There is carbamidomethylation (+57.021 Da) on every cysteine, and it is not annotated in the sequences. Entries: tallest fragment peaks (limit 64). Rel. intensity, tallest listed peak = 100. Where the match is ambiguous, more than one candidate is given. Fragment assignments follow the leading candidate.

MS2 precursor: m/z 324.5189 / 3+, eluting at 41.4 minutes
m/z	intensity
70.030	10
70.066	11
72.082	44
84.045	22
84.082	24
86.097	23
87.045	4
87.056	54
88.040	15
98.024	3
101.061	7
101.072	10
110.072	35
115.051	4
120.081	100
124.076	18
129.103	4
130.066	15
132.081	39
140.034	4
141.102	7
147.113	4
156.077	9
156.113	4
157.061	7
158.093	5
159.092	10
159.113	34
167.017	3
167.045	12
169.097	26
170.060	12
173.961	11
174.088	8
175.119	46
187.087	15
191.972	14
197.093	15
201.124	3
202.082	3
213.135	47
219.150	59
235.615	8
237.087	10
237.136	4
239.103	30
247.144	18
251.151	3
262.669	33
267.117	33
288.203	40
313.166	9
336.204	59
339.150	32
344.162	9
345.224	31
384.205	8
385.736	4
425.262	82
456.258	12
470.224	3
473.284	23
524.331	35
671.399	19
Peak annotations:
72.082: immonium V
86.097: immonium L/I
87.056: a_1
110.072: immonium H
120.081: immonium F
158.093: y_1-NH3
174.088: a_2
175.119: y_1
202.082: b_2
213.135: y_3++
219.150: int VF-CO
237.136: int VH
247.144: int VF
251.151: int HI
262.669: y_4++
288.203: y_2
336.204: y_5++
384.205: int FVH
385.736: y_6++
425.262: y_3
524.331: y_4
671.399: y_5
Suggested sequence: NSVFVHIR (99%)
Modifications: none
Elemental formula: C44H70N14O11
Cleavages seen: 6 of 7

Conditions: The sample: organism: Helicobacter pylori. Proteins were digested with trypsin.